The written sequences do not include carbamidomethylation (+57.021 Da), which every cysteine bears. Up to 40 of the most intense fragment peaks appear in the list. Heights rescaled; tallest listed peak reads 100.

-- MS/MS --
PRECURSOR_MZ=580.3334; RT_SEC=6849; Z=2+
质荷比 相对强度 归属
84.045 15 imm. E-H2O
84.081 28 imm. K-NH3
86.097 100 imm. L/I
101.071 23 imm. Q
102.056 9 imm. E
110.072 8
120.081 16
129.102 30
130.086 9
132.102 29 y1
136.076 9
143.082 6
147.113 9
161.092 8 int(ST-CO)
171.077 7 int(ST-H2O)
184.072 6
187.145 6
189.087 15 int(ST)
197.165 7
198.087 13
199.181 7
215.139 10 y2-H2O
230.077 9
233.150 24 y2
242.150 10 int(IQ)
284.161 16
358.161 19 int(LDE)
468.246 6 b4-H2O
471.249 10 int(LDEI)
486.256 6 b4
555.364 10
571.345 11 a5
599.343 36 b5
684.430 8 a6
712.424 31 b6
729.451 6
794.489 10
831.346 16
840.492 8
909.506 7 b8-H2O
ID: KLDEIIQSTL
Posterior probability: 0.99
Mods: none; Calculated monoisotopic mass: 1158.6496 Da; Share of listed intensity explained: 67%; Bonds covered: 5 of 9; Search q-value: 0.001; Species: Caenorhabditis elegans; Measured neutral mass: 1158.652 Da; Residues the ladder does not order: K1-E4, Q7-S8

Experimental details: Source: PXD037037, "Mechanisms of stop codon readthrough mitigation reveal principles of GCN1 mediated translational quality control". The study covers Caenorhabditis elegans and Homo sapiens. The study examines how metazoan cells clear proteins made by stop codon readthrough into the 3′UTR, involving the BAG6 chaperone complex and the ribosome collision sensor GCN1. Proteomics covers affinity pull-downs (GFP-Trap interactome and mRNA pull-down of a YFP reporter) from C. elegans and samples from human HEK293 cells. The protease used was trypsin. Spectra were acquired by HCD fragmentation; the instrument was Q Exactive HF.